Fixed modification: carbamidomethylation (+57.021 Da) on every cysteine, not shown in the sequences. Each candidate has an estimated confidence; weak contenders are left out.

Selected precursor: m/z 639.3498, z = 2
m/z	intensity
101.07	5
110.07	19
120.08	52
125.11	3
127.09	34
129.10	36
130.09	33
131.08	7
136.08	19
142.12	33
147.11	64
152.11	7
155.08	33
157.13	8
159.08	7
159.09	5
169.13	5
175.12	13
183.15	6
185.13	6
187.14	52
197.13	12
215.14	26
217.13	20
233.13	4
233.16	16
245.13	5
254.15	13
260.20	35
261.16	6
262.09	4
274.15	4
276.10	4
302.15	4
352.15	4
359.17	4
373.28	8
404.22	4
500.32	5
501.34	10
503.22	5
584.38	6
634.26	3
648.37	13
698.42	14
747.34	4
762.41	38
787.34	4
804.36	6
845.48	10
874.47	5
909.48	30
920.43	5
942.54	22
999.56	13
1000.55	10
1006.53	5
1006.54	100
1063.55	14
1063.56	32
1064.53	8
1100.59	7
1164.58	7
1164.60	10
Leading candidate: ITGPFNM[+15.9949]QIIK (99%)
Error: +0.1 ppm
Intensity explained: 74%
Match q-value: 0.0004
Protein: Carbamoyl phosphate synthase arginine-specific large chain (DASC09_018130, A0AAV5QI21)
Location: 864-874
Measured neutral mass: 1276.685 Da
Interpreted peaks: Imm-Q 101.07, Imm-F 120.08, int. GP-CO 127.09, y1-H2O 129.10, y1-NH3 130.09, int. TG-CO 131.08, y1 147.11, int. GP 155.08, int. TG 159.08, a2 187.14, b2-H2O 197.13, b2 215.14, int. PF-CO 217.13, int. PF 245.13, b3-H2O 254.15, y2 260.20, int. NM[+15.9949] 262.09, int. GPF 302.15, int. PFN 359.17, y3 373.28, y4 501.34, y5-CH4SO 584.38, int. PFNM[+15.9949]Q 634.26, y5 648.37, y6-CH4SO 698.42, y6 762.41, y7 909.48, y8-CH4SO 942.54, y9-CH4SO 999.56, y8 1006.54, y9 1063.56, y10 1164.60

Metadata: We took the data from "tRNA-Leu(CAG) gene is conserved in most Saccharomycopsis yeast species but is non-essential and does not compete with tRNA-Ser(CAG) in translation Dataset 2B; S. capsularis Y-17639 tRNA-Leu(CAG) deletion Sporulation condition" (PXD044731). The sample material stems from Saccharomycopsis capsularis. The sample: strain: NRRL Y-17639; genotype: tRNA-Leu(CAG) deletion; material: cells; treatment: sporulation condition; medium: YM agar; time: 24 days at 25 °C. Digestion protease: trypsin. Source instrument: Q Exactive. The peak lists were processed by MaxQuant, which moves fragments of known charge to their 1+ m/z.